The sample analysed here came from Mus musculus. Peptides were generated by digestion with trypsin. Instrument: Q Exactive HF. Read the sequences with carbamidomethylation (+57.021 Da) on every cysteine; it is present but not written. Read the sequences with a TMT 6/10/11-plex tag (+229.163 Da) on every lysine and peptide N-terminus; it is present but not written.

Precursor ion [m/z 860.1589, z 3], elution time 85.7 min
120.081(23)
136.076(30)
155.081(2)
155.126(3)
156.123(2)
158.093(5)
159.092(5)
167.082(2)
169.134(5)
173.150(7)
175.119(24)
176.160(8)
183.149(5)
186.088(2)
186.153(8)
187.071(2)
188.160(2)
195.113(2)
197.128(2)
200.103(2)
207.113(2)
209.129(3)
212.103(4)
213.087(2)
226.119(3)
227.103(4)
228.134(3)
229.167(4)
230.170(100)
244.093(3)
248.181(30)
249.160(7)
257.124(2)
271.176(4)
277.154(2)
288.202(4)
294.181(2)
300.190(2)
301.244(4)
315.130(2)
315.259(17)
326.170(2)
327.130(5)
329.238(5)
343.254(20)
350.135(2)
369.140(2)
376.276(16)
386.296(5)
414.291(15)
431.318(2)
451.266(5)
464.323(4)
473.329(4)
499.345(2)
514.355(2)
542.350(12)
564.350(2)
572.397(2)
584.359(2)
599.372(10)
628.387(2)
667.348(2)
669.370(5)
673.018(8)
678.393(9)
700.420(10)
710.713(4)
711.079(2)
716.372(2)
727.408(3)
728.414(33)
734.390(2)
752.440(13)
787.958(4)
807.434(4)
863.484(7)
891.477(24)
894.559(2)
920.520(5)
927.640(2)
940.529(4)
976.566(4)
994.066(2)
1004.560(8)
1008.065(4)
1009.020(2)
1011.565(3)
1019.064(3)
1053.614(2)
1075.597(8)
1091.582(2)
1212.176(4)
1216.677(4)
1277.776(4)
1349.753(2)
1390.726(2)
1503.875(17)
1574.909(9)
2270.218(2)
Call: LAQGEYIAPEKIENIYLR, firm, 99%
Precursor error: -0.9 ppm; Cleavages seen: 16 of 17; Source protein: Long-chain-fatty-acid--CoA ligase 1 (Acsl1, P41216); Residues: 563-580; Organism: Mus musculus; Measured neutral mass: 2577.455 Da; Residues the ladder does not order: P9-E10
Fragment matches: 136.076 = Imm-Y | 158.093 = y1-NH3 | 175.119 = y1 | 186.088 = QG internal | 187.071 = GE internal | 200.103 = AQ internal | 227.103 = PE internal | 228.134 = NI internal | 230.170 = intact tag | 244.093 = EN internal | 249.160 = YI-CO internal | 257.124 = AQG internal | 271.176 = y2-NH3 | 277.154 = YI internal | 288.202 = y2 | 315.130 = QGE internal | 315.259 = a1 | 343.254 = b1 | 350.135 = GEY internal | 386.296 = a2 | 414.291 = b2 | 451.266 = y3 | 514.355 = a3 | 542.350 = b3 | 564.350 = y4 | 584.359 = PEK internal | 599.372 = b4 | 678.393 = y5 | 700.420 = a5 | 728.414 = b5 | 752.440 = y10++ | 787.958 = y11++ | 807.434 = y6 | 863.484 = a6 | 891.477 = b6 | 920.520 = y7 | 940.529 = PEKIEN internal | 976.566 = a7 | 1004.560 = b7 | 1008.065 = b14++ | 1019.064 = y15++ | 1075.597 = b8 | 1277.776 = y8 | 1503.875 = y10 | 1574.909 = y11